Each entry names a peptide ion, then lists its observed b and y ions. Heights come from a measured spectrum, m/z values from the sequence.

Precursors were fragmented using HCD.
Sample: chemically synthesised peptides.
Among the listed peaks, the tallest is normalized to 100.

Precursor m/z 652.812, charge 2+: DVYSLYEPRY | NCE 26
  215.103, 32 b2
  378.166, 19 b3
  420.716, 3 y6(2+)
  435.235, 41 y3
  465.198, 14 b4
  545.764, 16 y8(2+)
  564.278, 29 y4
  578.282, 5 b5
  727.341, 100 y5
  741.345, 4 b6
  840.425, 40 y6
  927.457, 71 y7
  1090.520, 40 y8

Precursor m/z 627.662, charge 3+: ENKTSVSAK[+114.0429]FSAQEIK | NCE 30
  147.113, 27 y1
  244.093, 6 b2
  260.197, 21 y2
  372.188, 5 b3
  389.239, 5 y3
  411.721, 5 y7(2+)
  473.235, 6 b4
  517.298, 10 y4
  530.275, 6 b9(2+)
  532.790, 26 y8(2+)
  568.309, 11 y9(2+)
  588.335, 22 y5
  611.825, 12 y10(2+)
  659.336, 10 b6
  675.367, 78 y6
  704.875, 5 y12(2+)
  746.368, 6 b7
  755.399, 9 y13(2+)
  817.405, 16 b8
  822.436, 100 y7
  1064.573, 10 y8
  1222.643, 8 y10

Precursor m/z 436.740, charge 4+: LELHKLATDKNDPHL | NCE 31
  132.102, 18 y1
  243.134, 19 b2
  269.161, 30 y2
  311.190, 2 b5(2+)
  362.193, 9 y6(2+)
  366.214, 100 y3
  367.732, 2 b6(2+)
  403.250, 2 b7(2+)
  419.706, 2 y7(2+)
  460.249, 5 b12(3+)
  463.581, 14 y12(3+)
  470.230, 3 y8(2+)
  481.241, 3 y4
  493.277, 3 b4
  501.276, 16 y13(3+)
  505.749, 5 y9(2+)
  511.287, 4 b9(2+)
  538.286, 11 b14(3+)
  544.290, 10 y14(3+)
  562.291, 5 y10(2+)
  575.335, 2 b10(2+)
  595.283, 9 y5
  621.372, 5 b5
  626.338, 9 y11(2+)
  694.868, 6 y12(2+)
  723.378, 3 y6
  838.405, 2 y7
  1123.574, 1 y10

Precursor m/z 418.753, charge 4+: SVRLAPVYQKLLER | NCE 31
  172.108, 5 b3(2+)
  175.119, 28 y1
  187.108, 4 b2
  228.650, 4 b4(2+)
  264.169, 10 b5(2+)
  265.668, 1 y4(2+)
  304.162, 20 y2
  312.695, 37 b6(2+)
  317.187, 2 y7(3+)
  329.716, 6 y5(2+)
  343.209, 37 b3
  362.229, 1 b7(2+)
  382.561, 27 y9(3+)
  393.745, 6 y6(2+)
  417.246, 36 y3
  456.293, 33 b4
  475.277, 67 y7(2+)
  495.968, 6 y12(3+)
  524.811, 27 y8(2+)
  527.330, 100 b5
  528.991, 2 y13(3+)
  530.330, 49 y4
  573.338, 45 y9(2+)
  608.856, 1 y10(2+)
  624.383, 1 b6
  658.425, 53 y5
  723.451, 5 b7
  786.483, 20 y6
  949.547, 23 y7
  1048.615, 4 y8

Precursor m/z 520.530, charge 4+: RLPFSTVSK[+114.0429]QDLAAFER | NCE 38
  175.119, 33 y1
  184.126, 3 b3(2+)
  226.119, 7 y3(2+)
  261.637, 2 y4(2+)
  270.192, 62 b2
  297.156, 2 y5(2+)
  301.176, 1 b5(2+)
  304.162, 17 y2
  367.245, 6 b3
  444.751, 1 b8(2+)
  451.230, 49 y3
  514.314, 47 b4
  522.267, 92 y4
  593.304, 100 y5
  596.309, 5 y9(2+)
  601.346, 20 b5
  639.826, 4 y10(2+)
  687.362, 6 b11(2+)
  689.360, 4 y11(2+)
  702.393, 35 b6
  706.388, 22 y6
  801.462, 19 b7
  821.415, 26 y7
  888.494, 11 b8
  949.474, 33 y8
  1130.632, 2 b9
  1191.612, 2 y9
  1278.644, 4 y10

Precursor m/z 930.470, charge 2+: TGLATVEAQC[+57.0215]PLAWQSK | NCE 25
  147.113, 5 y1
  234.145, 14 y2
  272.160, 16 b3
  343.198, 12 b4
  362.203, 28 y3
  444.245, 9 b5
  543.314, 12 b6
  548.283, 33 y4
  594.795, 7 y10(2+)
  619.320, 17 y5
  659.316, 2 y11(2+)
  672.356, 11 b7
  743.393, 8 b8
  759.375, 6 y13(2+)
  794.893, 2 y14(2+)
  829.457, 39 y7
  871.452, 10 b9
  989.487, 38 y8
  1031.483, 14 b10
  1117.546, 24 y9
  1188.583, 100 y10
  1241.620, 3 b12
  1312.657, 7 b13
  1317.626, 47 y11
  1416.694, 11 y12
  1498.736, 5 b14
  1517.742, 11 y13

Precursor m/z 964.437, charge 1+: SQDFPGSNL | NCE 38
  132.102, 2 y1
  216.098, 72 b2
  246.145, 15 y2
  331.125, 100 b3
  333.177, 7 y3
  390.198, 6 y4
  478.193, 2 b4
  487.251, 80 y5
  634.320, 4 y6